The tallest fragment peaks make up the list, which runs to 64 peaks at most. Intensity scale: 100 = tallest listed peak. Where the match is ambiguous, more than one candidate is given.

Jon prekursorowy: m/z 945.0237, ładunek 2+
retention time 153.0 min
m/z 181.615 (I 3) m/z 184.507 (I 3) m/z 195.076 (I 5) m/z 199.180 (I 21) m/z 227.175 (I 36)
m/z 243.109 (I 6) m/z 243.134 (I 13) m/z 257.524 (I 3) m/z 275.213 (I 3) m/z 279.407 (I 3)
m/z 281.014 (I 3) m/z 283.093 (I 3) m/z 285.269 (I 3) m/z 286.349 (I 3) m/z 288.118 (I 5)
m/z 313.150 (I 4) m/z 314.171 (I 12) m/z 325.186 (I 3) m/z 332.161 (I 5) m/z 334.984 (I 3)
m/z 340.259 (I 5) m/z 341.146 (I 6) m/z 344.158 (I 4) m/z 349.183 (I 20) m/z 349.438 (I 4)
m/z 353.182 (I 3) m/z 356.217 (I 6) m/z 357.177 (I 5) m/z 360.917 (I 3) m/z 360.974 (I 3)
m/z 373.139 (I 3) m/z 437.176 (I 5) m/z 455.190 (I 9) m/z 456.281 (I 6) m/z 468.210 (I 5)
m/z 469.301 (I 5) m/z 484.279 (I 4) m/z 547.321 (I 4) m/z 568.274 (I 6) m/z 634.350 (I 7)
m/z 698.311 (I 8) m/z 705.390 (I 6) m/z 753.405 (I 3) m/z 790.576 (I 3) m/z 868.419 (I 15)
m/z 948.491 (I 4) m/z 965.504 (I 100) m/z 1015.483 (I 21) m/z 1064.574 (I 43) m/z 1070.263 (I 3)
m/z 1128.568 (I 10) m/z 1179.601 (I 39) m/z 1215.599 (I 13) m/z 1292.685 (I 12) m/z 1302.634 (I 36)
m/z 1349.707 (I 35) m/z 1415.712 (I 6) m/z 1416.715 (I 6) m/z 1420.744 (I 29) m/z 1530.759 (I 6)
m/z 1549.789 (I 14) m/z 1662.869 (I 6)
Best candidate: LLLEAGLDVPYASTSIAR - 99%
Modified residues: none | Error: +1.2 ppm | Share of listed intensity explained: 60% | Observed mass: 1888.033 Da | Order taken from the database: P10-Y11, T14-R18
Peak labels: {"199.180": "a2", "227.175": "b2", "243.134": "internal LE", "314.171": "internal LEA", "332.161": "internal PYA", "340.259": "b3", "356.217": "internal LLE", "357.177": "internal AGLD", "469.301": "b4", "547.321": "y5", "634.350": "y6", "705.390": "y7", "965.504": "y9", "1064.574": "y10", "1179.601": "y11", "1292.685": "y12", "1349.707": "y13", "1420.744": "y14", "1549.789": "y15", "1662.869": "y16"}

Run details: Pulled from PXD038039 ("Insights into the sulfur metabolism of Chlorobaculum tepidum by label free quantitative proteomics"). Source organism: Chlorobaculum tepidum TLS. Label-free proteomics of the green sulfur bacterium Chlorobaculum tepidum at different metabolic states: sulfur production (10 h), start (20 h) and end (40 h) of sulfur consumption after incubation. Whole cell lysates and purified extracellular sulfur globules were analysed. The sample: material: whole cell lysate; time: 20 hours post incubation. The digestion used trypsin. Ions fragmented via HCD.